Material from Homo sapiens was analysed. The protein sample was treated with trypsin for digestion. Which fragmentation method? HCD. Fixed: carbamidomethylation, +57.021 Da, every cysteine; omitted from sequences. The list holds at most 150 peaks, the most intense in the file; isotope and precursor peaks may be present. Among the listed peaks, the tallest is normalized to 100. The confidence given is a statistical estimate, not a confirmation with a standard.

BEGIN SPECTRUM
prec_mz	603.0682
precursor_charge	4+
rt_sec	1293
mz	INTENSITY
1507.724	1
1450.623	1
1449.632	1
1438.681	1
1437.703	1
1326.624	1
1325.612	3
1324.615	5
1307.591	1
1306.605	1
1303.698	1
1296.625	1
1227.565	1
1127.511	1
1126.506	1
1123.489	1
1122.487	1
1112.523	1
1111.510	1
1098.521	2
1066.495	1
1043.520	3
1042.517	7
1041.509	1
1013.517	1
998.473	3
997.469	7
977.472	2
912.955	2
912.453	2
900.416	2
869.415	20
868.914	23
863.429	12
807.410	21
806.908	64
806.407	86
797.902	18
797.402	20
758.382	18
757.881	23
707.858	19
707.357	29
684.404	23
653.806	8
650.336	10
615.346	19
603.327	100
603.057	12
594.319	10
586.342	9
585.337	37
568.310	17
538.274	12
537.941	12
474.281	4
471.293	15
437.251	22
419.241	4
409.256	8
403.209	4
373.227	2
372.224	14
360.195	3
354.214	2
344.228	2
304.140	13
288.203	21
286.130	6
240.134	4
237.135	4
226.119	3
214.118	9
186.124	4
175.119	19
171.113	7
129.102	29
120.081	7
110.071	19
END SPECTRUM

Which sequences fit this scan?
KGSVVNVNPTNTRPQSDTPEIR (0.99)

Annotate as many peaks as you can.
* 806.407 = y14 2+
* 806.908 = y14 2+ 13C
* 585.337 = b6
* 707.357 = y12 2+
* 684.404 = b7
* 757.881 = y13 2+
* 288.203 = y2
* 807.410 = y14 2+ 13C2
* 797.402 = y14-H2O 2+
* 175.119 = y1
* 707.858 = y12 2+ 13C
* 615.346 = y5
* 758.382 = y13 2+ 13C
* 797.902 = y14-H2O 2+ 13C
* 568.310 = b6-NH3
* 471.293 = b5
* 372.224 = b4
* 537.941 = y14 3+
* 863.429 = y15 2+
* 538.274 = y14 3+ 13C
* 650.336 = y11 2+
* 214.118 = internal VN
* 586.342 = b6 13C
* 1042.517 = y9
* 186.124 = b2
* 1043.520 = y9 13C
* 226.119 = internal PQ
* 344.228 = a4
* 373.227 = b4 13C
* 354.214 = b4-H2O

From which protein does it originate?
Mitogen-activated protein kinase kinase kinase kinase 4 (MAP4K4, O95819), residues 898 to 919.